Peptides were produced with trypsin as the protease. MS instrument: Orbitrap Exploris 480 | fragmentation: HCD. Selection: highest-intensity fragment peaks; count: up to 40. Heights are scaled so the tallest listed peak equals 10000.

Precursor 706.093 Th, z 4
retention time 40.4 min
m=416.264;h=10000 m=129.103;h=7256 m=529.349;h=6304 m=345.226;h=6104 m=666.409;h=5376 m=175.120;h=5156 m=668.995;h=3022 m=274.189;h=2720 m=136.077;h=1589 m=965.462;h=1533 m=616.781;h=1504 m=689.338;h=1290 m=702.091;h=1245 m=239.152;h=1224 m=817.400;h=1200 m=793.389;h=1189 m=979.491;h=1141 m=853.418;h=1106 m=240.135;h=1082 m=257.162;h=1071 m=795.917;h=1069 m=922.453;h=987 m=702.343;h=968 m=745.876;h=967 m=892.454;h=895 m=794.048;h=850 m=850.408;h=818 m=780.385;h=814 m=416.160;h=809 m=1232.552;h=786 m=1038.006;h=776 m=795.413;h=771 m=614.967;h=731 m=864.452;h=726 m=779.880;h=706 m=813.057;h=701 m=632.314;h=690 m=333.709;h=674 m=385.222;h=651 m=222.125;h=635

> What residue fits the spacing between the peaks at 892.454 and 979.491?
The spacing comes out at 87.037. That corresponds to serine (S), residue mass 87.032.

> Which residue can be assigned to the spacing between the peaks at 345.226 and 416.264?
The gap equals 71.038 and corresponds to alanine (A), which has a residue mass of 71.037.

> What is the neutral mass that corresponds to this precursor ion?
2820.343 Da, from (m/z − 1.00728) × 4.

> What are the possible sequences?
* KQQGYSTVSHFNIVHYDC[Trioxidation]HLAAVR (90%)

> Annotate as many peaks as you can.
175.120 y1 | 274.189 y2 | 345.226 y3 | 416.264 y4 | 529.349 y5 | 666.409 y6 | 333.709 y6(2+) | 817.400 y7 | 1232.552 y10 | 616.781 y10(2+) | 779.880 y13(2+) | 853.418 y14(2+) | 614.967 y15(3+) | 965.462 y16(2+) | 794.048 y20(3+) | 813.057 y21(3+) | 257.162 b2 | 385.222 b3 | 793.389 b7 | 892.454 b8 | 979.491 b9 | 632.314 b11(2+) | 689.338 b12(2+) | 745.876 b13(2+) | 795.413 b14(2+) | 668.995 b17(3+) | 239.152 b2-18 | 240.135 b2-17 | 416.160 internal HYD | 136.077 immonium Y | 780.385 y13(2+)+i | 795.917 b14(2+)+i